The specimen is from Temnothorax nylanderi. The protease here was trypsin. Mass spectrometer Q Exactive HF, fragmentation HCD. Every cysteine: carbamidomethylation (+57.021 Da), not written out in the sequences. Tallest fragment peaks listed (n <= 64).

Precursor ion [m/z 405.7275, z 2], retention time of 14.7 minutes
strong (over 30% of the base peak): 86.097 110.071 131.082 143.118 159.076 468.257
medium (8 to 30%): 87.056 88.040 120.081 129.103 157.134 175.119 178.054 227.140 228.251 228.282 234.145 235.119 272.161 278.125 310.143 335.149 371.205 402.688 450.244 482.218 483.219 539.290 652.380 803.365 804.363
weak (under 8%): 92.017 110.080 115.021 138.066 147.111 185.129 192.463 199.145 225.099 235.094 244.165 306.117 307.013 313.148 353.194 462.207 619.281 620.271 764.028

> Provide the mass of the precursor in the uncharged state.
(m/z − 1.00728) × 2 = 809.440 Da.

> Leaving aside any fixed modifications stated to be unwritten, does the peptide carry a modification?
The answer is no.

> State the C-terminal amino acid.
Lysine, written K.

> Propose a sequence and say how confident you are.
1. SALAPHSK	secure, 99%

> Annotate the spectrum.
m/z 86.097: immonium L/I
m/z 110.071: immonium H
m/z 129.103: y1-H2O
m/z 131.082: a2
m/z 147.111: y1
m/z 157.134: internal-AL-CO
m/z 159.076: b2
m/z 185.129: internal-AL
m/z 225.099: internal-HS
m/z 234.145: y2
m/z 235.119: internal-PH
m/z 244.165: a3
m/z 272.161: b3
m/z 353.194: y3-H2O
m/z 371.205: y3
m/z 450.244: y4-H2O
m/z 468.257: y4
m/z 539.290: y5
m/z 652.380: y6

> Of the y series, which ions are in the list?
y1, y2, y3, y4, y5 and y6.

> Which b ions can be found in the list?
b2 and b3.

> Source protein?
Puromycin-sensitive aminopeptidase-like protein (LOC112454655, A0A6J1PQD4, Temnothorax curvispinosus), residues 259 to 266; it is shared, with other genes numbering 1.

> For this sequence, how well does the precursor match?
A theoretical m/z of 405.7271 puts the error at +1.1 ppm.